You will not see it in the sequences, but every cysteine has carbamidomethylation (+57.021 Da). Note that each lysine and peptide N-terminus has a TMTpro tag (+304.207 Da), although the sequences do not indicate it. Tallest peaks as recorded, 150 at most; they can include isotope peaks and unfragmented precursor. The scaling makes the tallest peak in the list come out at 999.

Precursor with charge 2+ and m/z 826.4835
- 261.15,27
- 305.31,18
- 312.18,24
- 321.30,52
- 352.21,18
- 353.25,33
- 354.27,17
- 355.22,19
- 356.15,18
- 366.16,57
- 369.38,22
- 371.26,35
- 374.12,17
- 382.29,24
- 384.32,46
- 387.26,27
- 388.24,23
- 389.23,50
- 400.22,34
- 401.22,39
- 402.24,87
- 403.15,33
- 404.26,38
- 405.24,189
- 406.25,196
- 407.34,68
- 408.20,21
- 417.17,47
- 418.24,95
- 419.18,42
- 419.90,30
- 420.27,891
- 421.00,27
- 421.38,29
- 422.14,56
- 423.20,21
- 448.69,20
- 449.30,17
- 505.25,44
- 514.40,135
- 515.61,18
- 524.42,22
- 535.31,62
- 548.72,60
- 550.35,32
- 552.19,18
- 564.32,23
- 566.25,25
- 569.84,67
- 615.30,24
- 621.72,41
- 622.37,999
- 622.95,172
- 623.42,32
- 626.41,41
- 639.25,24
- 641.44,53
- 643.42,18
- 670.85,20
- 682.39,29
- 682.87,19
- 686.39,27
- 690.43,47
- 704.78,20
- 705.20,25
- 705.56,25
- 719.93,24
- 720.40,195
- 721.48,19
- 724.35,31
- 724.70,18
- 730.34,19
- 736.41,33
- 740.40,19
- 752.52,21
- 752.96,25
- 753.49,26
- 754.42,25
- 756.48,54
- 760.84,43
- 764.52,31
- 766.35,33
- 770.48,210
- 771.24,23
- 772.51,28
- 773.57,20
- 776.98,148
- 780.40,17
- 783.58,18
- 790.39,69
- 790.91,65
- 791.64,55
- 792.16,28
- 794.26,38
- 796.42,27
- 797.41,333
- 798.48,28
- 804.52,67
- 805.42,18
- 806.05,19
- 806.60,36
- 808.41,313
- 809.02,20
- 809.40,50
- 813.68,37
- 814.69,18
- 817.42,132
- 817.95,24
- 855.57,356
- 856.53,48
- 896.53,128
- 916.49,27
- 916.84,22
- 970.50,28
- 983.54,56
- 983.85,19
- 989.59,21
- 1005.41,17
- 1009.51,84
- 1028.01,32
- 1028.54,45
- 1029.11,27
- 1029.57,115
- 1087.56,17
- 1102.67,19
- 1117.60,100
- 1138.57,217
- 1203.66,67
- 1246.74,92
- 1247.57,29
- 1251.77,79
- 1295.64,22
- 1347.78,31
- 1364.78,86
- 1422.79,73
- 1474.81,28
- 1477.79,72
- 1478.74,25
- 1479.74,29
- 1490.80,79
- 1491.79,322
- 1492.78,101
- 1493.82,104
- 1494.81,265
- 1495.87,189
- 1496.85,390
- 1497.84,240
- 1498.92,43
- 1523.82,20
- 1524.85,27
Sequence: TEFDVLELLLR [very high, 99%]
Modifications: only the fixed ones; Chemical formula: C70[13C]7H127N15[15N]2O22; Matched intensity: 23%; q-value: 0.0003; Protein: Mycobacterial persistence regulator MprA (Two component response transcriptional regulatory protein) (KY5_6432, A0A291QI14); Protein positions: 162-172; Observed mass: 1650.952 Da; Residues whose order the peaks leave open: none
Explained peaks: y3 401.22 | y4 514.40 | y6 756.48 | y7 855.57 | y8 970.50 | y9 1117.60 | y10 1246.74 | b1 406.25 | b2 535.31 | b3 682.39 | b4 797.41 | b5 896.53 | b6 1009.51 | b7 1138.57 | b8 1251.77 | b9 1364.78 | b10 1477.79 | y5-17 626.41 | prec-18(2+) 817.42 | b1+i 407.34 | b4+i 798.48 | y7+i 856.53 | y10+i 1247.57 | b10+i 1478.74

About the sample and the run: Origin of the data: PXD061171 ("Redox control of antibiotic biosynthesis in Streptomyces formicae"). The analysed material came from Streptomyces formicae. The sample: material: whole-cell biomass; medium: SFM agar; time: 5 days growth. Cleavage enzyme: trypsin. MS/MS on Orbitrap Eclipse, fragmentation by CID. Fragment tolerance: 0.5 m/z.